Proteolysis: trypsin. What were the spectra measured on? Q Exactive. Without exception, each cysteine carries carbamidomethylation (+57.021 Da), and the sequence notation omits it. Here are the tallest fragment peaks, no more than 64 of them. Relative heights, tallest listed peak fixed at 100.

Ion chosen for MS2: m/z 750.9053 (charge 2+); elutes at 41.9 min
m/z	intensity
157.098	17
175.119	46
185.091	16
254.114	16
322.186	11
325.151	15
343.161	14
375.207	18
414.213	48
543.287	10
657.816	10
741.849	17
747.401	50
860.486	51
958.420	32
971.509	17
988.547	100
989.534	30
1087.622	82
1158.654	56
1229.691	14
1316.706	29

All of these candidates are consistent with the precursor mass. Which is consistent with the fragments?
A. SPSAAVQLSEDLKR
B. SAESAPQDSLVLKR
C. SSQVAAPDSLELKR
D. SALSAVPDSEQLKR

A
Count the b and y ions that match: 10 for A, 1 for B, 2 for C and 1 for D.

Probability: 99%
Marked peaks: 157.098 [a(2)] | 175.119 [y(1)] | 185.091 [b(2)] | 254.114 [b(3)-H2O] | 325.151 [b(4)-H2O] | 343.161 [b(4)] | 747.401 [y(6)] | 860.486 [y(7)] | 971.509 [y(8)-NH3] | 988.547 [y(8)] | 1087.622 [y(9)] | 1158.654 [y(10)] | 1229.691 [y(11)] | 1316.706 [y(12)]